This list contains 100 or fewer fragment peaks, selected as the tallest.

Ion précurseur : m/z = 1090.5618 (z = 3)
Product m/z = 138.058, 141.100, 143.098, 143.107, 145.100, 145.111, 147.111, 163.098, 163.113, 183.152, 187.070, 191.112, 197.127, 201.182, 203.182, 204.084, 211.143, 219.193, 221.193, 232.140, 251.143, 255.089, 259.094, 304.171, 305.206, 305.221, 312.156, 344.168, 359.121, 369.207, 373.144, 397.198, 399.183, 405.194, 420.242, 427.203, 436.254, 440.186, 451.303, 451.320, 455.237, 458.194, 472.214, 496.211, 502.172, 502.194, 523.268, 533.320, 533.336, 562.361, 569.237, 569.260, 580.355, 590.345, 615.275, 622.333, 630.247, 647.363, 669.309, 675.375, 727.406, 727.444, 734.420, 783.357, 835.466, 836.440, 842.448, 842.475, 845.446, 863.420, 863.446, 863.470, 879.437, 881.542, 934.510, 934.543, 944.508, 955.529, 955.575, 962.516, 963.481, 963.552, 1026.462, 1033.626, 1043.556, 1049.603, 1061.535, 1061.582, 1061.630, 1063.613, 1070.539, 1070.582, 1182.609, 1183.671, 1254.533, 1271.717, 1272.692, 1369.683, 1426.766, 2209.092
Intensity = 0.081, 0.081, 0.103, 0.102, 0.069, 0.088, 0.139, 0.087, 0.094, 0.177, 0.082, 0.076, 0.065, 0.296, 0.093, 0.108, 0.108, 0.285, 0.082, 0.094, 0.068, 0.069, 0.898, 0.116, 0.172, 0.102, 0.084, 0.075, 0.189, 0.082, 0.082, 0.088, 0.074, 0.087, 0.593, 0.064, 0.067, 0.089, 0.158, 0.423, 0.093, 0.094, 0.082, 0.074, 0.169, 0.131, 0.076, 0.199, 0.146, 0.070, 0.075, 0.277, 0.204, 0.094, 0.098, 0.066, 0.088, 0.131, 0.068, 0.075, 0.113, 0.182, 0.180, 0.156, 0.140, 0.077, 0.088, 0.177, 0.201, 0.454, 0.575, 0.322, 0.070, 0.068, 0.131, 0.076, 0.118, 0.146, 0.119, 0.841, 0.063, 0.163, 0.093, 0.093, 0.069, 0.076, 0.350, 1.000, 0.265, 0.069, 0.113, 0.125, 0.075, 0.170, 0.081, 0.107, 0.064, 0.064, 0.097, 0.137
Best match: [+304.2054]-DLGGSEVVPLGEGDVDGGELDLDFEK[+304.2054] (confidence 99%)
Modified residues: an iTRAQ 8-plex tag on the N-terminus and an iTRAQ 8-plex tag on K26; Share of listed intensity explained: 37%; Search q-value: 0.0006; Observed mass: 3268.664 Da
Labelled peaks: 359.121 int. GEGD, 420.242 b1, 451.320 y1, 533.320 b2, 562.361 a3, 569.260 int. PLGEGD, 580.355 y2, 590.345 b3, 647.363 b4, 842.448 y4, 845.446 b6-H2O, 863.446 b6, 944.508 b7-H2O, 955.529 y5, 962.516 b7, 1043.556 b8-H2O, 1061.582 b8, 1070.582 y6, 1183.671 y7, 1271.717 b10, 2209.092 y18

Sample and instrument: Sample species: Arachis hypogaea. Recorded for this sample: run type: fraction series; material: shell; extract: high-pH reversed-phase peptide fraction; itraq channels: mixed treatment conditions. Peptides were produced with trypsin as the protease. Measurements were performed with TripleTOF 5600 as the instrument.